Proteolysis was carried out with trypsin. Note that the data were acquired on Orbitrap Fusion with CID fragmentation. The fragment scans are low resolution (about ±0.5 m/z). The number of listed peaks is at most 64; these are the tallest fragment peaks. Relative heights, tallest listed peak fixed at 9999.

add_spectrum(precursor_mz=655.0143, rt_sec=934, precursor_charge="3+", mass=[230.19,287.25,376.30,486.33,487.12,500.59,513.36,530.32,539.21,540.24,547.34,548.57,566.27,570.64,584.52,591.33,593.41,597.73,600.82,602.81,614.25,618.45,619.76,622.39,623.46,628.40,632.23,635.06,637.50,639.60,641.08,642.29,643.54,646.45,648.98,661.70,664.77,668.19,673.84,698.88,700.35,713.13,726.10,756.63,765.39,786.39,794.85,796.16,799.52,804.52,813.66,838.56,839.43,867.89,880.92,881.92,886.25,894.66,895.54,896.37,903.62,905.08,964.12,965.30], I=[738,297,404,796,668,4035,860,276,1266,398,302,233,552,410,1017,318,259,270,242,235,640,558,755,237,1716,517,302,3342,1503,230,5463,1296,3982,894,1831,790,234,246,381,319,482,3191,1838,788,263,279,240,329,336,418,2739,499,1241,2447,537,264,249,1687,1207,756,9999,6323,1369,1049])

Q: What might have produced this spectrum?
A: [+229.1629]-GPEEK[+229.1629]PAQESNYR - 99%

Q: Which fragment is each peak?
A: y4 = 539.21, y5 = 668.19, y10 2+ = 726.10, b1 = 287.25, b3 = 513.36, b5 2+ = 500.59, b7 2+ = 584.52, b9 2+ = 713.13, b11 2+ = 813.66, y4 isotope = 540.24

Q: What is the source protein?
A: Sodium-dependent phosphate transporter 2 (SLC20A2, Q08357), residues 366 to 378.

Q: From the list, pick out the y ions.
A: y4, y5 and y10.